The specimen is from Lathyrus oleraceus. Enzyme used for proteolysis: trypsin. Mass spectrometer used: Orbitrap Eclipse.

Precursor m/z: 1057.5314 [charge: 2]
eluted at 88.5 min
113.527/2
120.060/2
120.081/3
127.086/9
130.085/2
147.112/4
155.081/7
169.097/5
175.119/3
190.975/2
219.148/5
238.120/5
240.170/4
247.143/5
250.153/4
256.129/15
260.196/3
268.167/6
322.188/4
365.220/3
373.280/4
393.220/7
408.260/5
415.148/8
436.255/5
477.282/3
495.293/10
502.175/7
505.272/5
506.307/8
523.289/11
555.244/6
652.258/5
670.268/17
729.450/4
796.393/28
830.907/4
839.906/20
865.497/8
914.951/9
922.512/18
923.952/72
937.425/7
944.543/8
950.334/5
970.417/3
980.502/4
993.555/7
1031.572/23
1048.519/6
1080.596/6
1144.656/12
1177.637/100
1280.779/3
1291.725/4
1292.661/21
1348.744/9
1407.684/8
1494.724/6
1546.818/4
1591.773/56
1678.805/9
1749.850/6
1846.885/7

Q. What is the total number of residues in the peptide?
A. Residue count: 21.

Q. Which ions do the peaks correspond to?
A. 175.119: y1 +R; 322.188: y2 +F; 393.220: y3 +A; 506.307: y4 +L; 865.497: y7 +PYV; 922.512: y8 +G; 993.555: y9 +A; 1080.596: y10 +S; 1177.637: y11 +P; 1292.661: y12 +D; 1407.684: y13 +D; 1494.724: y14 +S; 1591.773: y15 +P; 796.393: y15^2; 1678.805: y16 +S; 839.906: y16^2; 1749.850: y17 +A; 1846.885: y18 +P; 923.952: y18^2; 980.502: y19^2 +L; 155.081: b2 +GP; 268.167: b3 +L; 365.220: b4 +P; 436.255: b5 +A; 523.289: b6 +S; 937.425: b10; 830.907: y16-18^2; 914.951: y18-18^2; 250.153: b3-18; 505.272: b6-18; 127.086: a2; 240.170: a3; 408.260: a5; 495.293: a6; 1048.519: prec-18^2; 169.097: int(PA); 238.120: int(PAS-18); 256.129: int(PAS); 415.148: int(PSDD); 555.244: int(PASPSD); 120.081: Imm-F

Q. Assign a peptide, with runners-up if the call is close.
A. GPLPASPSDDPSAGPYVLAFR
Conf.: firm, 99%

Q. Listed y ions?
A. y1, y2, y3, y4, y7, y8, y9, y10, y11, y12, y13, y14, y15, y16, y17, y18 and y19.

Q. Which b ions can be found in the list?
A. b2, b3, b4, b5, b6 and b10.

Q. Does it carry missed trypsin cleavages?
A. None present.